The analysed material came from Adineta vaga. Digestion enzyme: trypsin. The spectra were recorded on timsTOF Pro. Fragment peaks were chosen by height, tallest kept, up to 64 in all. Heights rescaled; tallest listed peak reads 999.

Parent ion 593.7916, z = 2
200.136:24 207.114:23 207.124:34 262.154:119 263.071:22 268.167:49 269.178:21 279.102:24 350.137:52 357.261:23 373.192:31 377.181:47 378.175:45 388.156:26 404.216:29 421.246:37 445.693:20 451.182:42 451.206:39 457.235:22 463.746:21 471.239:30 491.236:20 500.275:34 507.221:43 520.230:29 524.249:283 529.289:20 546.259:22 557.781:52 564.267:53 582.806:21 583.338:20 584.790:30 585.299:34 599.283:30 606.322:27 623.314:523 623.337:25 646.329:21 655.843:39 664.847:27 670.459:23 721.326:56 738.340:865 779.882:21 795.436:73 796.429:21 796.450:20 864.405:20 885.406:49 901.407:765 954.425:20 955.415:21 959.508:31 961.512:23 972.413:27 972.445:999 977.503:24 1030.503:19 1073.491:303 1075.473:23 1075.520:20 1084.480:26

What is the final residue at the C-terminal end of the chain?
Arginine, i.e. R.

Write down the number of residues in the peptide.
Residues: 10.

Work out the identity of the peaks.
y2 = 262.154; y3 = 377.181; y4 = 524.249; y5 = 623.314; y6 = 738.340; y7 = 901.407; y7^2 = 451.206; y8 = 972.445; y9 = 1073.491; b5 = 564.267; y4-NH3 = 507.221; y6-NH3 = 721.326; y8-H2O = 954.425; y8-NH3 = 955.415; b3-H2O = 268.167; b5-H2O = 546.259; precursor-H2O^2 = 584.790; internal AYD = 350.137; internal TAYD = 451.182

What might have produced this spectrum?
  LTAYDVFDSR (near certain, 99%)

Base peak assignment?
Ion y8 is the peak at m/z 972.445: the last 8 residues (AYDVFDSR), charge 1+.